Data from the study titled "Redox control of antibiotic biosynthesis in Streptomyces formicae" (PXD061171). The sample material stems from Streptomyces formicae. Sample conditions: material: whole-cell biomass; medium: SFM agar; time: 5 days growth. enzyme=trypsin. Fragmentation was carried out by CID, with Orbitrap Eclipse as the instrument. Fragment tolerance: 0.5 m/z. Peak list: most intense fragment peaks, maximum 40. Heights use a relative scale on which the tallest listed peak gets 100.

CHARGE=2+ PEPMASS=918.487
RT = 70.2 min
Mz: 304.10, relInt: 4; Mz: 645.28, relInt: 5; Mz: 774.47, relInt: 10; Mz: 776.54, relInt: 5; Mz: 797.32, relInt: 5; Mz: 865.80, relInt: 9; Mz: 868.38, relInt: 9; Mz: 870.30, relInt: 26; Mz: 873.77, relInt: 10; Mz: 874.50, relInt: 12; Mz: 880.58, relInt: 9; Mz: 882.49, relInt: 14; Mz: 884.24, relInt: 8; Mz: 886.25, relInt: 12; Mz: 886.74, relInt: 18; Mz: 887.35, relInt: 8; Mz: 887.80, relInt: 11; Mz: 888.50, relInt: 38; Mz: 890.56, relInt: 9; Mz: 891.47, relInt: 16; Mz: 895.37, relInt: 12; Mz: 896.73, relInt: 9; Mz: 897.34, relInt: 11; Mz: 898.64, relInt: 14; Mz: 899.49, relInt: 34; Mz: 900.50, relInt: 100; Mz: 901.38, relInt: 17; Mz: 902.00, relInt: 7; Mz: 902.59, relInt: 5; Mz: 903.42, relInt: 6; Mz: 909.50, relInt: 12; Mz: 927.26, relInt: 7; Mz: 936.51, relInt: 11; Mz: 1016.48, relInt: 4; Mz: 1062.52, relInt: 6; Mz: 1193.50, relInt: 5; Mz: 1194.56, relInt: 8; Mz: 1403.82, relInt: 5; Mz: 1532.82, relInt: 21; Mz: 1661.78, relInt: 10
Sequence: [TMTpro]-TREELEEVLEER
Chance of being right: 0.90
Other candidates: none in contention
PTMs: a TMTpro tag on the N-terminus
Explained intensity: 15%
Bond coverage: 7 of 11
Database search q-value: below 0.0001
Source protein: RNA polymerase-binding protein RbpA (rbpA, A0A291Q373)
Residues: 91-102
Taxon: Streptomyces formicae
Precursor neutral mass: 1834.959 Da
Residues the ladder does not order: T1-E4, V8-L9
Matched peaks:
Mz: 304.10, relInt: 4, label: y2; Mz: 645.28, relInt: 5, label: y5; Mz: 774.47, relInt: 10, label: y6; Mz: 776.54, relInt: 5, label: unknown; Mz: 797.32, relInt: 5, label: unknown; Mz: 865.80, relInt: 9, label: unknown; Mz: 868.38, relInt: 9, label: unknown; Mz: 870.30, relInt: 26, label: unknown; Mz: 873.77, relInt: 10, label: unknown; Mz: 874.50, relInt: 12, label: unknown; Mz: 880.58, relInt: 9, label: unknown; Mz: 882.49, relInt: 14, label: unknown; Mz: 884.24, relInt: 8, label: unknown; Mz: 886.25, relInt: 12, label: unknown; Mz: 886.74, relInt: 18, label: unknown; Mz: 887.35, relInt: 8, label: unknown; Mz: 887.80, relInt: 11, label: unknown; Mz: 888.50, relInt: 38, label: unknown; Mz: 890.56, relInt: 9, label: unknown; Mz: 891.47, relInt: 16, label: unknown; Mz: 895.37, relInt: 12, label: unknown; Mz: 896.73, relInt: 9, label: unknown; Mz: 897.34, relInt: 11, label: unknown; Mz: 898.64, relInt: 14, label: unknown; Mz: 899.49, relInt: 34, label: unknown; Mz: 900.50, relInt: 100, label: unknown; Mz: 901.38, relInt: 17, label: unknown; Mz: 902.00, relInt: 7, label: unknown; Mz: 902.59, relInt: 5, label: unknown; Mz: 903.42, relInt: 6, label: y7; Mz: 909.50, relInt: 12, label: precursor-18(2+); Mz: 927.26, relInt: 7, label: unknown; Mz: 936.51, relInt: 11, label: unknown; Mz: 1016.48, relInt: 4, label: y8; Mz: 1062.52, relInt: 6, label: b6; Mz: 1193.50, relInt: 5, label: unknown; Mz: 1194.56, relInt: 8, label: unknown; Mz: 1403.82, relInt: 5, label: b9; Mz: 1532.82, relInt: 21, label: b10; Mz: 1661.78, relInt: 10, label: b11